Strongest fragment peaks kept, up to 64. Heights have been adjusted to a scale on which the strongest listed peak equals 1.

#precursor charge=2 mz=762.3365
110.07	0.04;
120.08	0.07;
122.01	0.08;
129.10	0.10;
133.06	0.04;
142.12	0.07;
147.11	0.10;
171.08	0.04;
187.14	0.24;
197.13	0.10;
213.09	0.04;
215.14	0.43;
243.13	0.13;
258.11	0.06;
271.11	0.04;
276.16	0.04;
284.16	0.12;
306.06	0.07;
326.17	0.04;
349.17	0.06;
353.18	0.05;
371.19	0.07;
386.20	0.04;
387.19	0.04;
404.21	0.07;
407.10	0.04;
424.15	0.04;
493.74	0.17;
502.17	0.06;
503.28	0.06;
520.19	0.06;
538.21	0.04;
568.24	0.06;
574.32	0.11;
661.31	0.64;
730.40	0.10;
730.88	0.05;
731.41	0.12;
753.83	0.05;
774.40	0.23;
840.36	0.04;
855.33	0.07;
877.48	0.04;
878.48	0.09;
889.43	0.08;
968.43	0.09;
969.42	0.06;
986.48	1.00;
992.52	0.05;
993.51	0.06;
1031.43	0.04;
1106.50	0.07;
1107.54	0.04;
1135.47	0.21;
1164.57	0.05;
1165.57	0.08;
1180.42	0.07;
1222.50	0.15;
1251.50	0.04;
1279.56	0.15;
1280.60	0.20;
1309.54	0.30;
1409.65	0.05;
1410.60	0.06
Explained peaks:
| m/z | ion |
|---|---|
| 129.10 | y1-H2O |
| 147.11 | y1 |
| 187.14 | a2 |
| 197.13 | b2-H2O |
| 213.09 | internal-PD |
| 215.14 | b2 |
| 284.16 | b3-H2O |
| 326.17 | internal-PDL |
| 349.17 | y3 |
| 371.19 | b4-H2O |
| 493.74 | y9(2+) |
| 520.19 | b5-H2O |
| 538.21 | b5 |
| 568.24 | y10(2+) |
| 661.31 | y6 |
| 753.83 | precursor-NH3(2+) |
| 774.40 | y7 |
| 889.43 | y8 |
| 986.48 | y9 |
| 1135.47 | y10 |
| 1222.50 | y11 |
| 1309.54 | y12 |
Proposed sequence: LTSSC[+45.9877]PDLPSQSDK
P(correct): 99%
Competing matches: none in contention
Error: -3.9 ppm; Share of listed intensity explained: 61%; Bond coverage: 9 of 13; Species: Rattus norvegicus; Observed mass: 1522.658 Da; Order not fixed by the main ion series: L1-T2, P9-Q11, S12-D13

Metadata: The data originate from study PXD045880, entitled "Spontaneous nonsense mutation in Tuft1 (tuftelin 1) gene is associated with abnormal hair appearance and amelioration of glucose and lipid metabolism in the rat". The origin of the sample is Rattus norvegicus. Proteolysis was carried out with trypsin. Recorded with HCD fragmentation (instrument: Orbitrap Exploris 480).